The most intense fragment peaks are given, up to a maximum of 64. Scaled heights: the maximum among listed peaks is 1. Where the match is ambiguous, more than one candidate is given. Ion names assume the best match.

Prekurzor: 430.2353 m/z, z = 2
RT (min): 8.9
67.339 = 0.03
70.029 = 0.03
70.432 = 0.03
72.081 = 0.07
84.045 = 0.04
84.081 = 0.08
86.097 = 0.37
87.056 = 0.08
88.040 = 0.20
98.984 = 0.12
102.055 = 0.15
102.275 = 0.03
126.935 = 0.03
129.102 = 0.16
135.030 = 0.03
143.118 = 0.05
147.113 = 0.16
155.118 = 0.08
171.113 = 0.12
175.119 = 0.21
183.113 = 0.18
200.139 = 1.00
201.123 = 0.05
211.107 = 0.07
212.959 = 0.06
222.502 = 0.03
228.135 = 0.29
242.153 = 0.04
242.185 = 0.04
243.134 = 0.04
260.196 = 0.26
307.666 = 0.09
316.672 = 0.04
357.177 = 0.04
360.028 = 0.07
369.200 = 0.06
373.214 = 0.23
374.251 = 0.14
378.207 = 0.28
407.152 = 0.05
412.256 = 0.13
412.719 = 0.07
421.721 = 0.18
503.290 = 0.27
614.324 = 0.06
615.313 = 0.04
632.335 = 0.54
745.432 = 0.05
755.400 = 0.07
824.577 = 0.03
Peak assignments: 175.119 is y1, 374.251 is y3, 503.290 is y4, 632.335 is y5, 316.672 is y5^2, 373.214 is y6^2, 228.135 is b2, 357.177 is b3, 614.324 is y5-H2O, 615.313 is y5-NH3, 307.666 is y5-H2O^2, 211.107 is b2-NH3, 87.056 is a1, 200.139 is a2, 421.721 is precursor-NH3^2, 243.134 is int(LE), 84.045 is imm E-H2O, 84.081 is imm K-NH3, 86.097 is imm L/I, 102.055 is imm E
Call: NLEEAKR (90%)
Mods: none
Formula: C35H62N12O13
Theoretical neutral mass: 858.4559 Da
Bond coverage: 5 of 6
Measured neutral mass: 858.456 Da

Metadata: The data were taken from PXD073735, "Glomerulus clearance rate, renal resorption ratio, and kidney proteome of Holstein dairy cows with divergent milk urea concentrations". Biological source: Bos taurus. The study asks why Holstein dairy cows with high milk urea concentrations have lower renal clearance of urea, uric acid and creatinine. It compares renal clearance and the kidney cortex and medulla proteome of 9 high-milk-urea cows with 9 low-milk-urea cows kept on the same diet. The sample: strain: German Holstein; material: kidney cortex and medulla; medium: total mixed ration, 15% crude protein. The proteins had been digested by trypsin. These spectra were measured on Q Exactive HF.